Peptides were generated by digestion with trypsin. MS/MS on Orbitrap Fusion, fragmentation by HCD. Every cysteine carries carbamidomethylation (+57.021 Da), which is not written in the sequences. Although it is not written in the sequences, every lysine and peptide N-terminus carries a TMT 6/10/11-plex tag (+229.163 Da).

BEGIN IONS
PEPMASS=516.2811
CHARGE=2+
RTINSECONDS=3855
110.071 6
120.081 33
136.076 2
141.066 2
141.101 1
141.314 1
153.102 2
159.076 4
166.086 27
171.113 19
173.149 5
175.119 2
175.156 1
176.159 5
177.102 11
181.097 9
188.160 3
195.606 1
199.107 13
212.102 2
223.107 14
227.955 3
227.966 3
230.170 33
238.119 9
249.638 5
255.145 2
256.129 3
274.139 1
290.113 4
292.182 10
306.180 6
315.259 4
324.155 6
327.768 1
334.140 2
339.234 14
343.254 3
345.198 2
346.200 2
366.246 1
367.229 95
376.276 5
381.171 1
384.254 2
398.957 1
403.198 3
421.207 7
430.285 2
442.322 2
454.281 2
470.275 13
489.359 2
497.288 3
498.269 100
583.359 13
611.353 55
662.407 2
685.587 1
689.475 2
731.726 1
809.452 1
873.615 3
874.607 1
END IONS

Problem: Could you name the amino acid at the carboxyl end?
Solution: Phenylalanine, symbol F.

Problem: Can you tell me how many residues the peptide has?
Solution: A total of 7 residues.

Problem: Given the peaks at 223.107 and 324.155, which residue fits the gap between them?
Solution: The match is threonine (T): gap 101.048, residue mass 101.048.

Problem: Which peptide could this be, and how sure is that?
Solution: HMLPTGF (prob. 98%)

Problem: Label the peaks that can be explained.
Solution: y1 166.086 | y2 223.107 | y3 324.155 | y4 421.207 | b1 367.229 | b2 498.269 | b3 611.353 | b5 809.452 | y4-H2O 403.198 | a1 339.234 | a2 470.275 | a3 583.359 | int(TG-H2O) 141.066 | int(TG) 159.076 | int(PT-CO) 171.113 | int(PT-H2O) 181.097 | int(PT) 199.107 | int(PTG-H2O) 238.119 | int(PTG) 256.129 | H immonium 110.071 | F immonium 120.081 | whole tag 230.170